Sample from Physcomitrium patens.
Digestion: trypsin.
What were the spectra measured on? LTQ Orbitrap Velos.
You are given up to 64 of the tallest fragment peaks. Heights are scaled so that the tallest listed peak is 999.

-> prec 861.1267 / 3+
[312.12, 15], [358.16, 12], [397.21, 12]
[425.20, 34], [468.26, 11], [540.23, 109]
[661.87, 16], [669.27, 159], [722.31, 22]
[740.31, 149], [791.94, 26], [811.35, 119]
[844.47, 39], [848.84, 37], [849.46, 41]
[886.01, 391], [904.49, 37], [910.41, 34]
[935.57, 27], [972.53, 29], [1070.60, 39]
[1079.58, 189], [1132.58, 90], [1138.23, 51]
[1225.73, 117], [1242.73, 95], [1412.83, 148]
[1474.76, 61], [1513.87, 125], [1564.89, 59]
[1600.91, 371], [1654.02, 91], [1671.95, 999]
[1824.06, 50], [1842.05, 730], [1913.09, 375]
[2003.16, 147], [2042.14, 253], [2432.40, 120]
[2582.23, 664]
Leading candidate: [-17.0265]-QAELDEAAVASTGIPYTIVRPGALR
Posterior probability: 90%
Close rivals: nothing close
Mods: cyclisation to pyroglutamate on the N-terminus | Chemical formula: C114H185N31O37 | Error: +1.4 ppm | Explained intensity: 69% | Bonds covered: 11 of 24 | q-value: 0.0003 | Protein's organism: Physcomitrium patens | Observed mass: 2580.358 Da | Residues whose order the peaks leave open: Q1-E3, G13-I14, P15-R25
Identified fragments:
mz,ion
1671.95,y16
1842.05,y18
886.01,y17^2
1913.09,y19
1600.91,y15
2042.14,y20
669.27,b6
740.31,b7
1412.83,y13
1513.87,y14
811.35,b8
540.23,b5
1242.73,y11
1824.06,y18-H2O
910.41,b9
425.20,b4
312.12,b3
358.16,int. ELD
397.21,a4